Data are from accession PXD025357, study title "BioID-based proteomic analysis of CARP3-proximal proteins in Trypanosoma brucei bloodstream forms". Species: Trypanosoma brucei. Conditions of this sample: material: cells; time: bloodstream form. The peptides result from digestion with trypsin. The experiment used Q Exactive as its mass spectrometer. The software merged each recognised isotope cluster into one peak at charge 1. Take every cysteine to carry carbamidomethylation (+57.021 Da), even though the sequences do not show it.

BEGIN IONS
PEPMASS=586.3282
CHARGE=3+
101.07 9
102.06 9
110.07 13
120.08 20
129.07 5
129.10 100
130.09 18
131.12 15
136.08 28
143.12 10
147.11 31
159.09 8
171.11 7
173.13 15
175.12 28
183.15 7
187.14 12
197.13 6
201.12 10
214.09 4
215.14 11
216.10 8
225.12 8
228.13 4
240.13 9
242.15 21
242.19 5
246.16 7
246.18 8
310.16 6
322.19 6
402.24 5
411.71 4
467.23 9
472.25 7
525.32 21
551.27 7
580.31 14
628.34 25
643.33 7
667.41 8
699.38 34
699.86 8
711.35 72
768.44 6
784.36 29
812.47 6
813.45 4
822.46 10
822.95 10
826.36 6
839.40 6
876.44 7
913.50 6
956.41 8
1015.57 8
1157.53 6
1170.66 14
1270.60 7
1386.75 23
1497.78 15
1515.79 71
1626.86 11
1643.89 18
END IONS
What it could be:
#1 IKELEEEREELLVK - 99%
Formula: C77H133N19O27 | Monoisotopic mass: 1755.9618 Da | Precursor error: +0.5 ppm | Explained intensity: 35% | Cleavages seen: 7 of 13 | Protein: 33 kDa inner dynein arm light chain, axonemal, putative (Tb10.26.0070, Q389G1) | Protein positions: 284-297 | Organism: Trypanosoma brucei
Explained peaks: 147.11 y(1); 246.18 y(2); 1015.57 y(8); 1386.75 y(11); 1515.79 y(12); 1643.89 y(13); 242.19 b(2); 699.86 b(11)^2; 129.10 y(1)-H2O; 130.09 y(1)-NH3; 1497.78 y(12)-H2O; 1626.86 y(13)-NH3; 813.45 y(13)-H2O^2; 102.06 imm E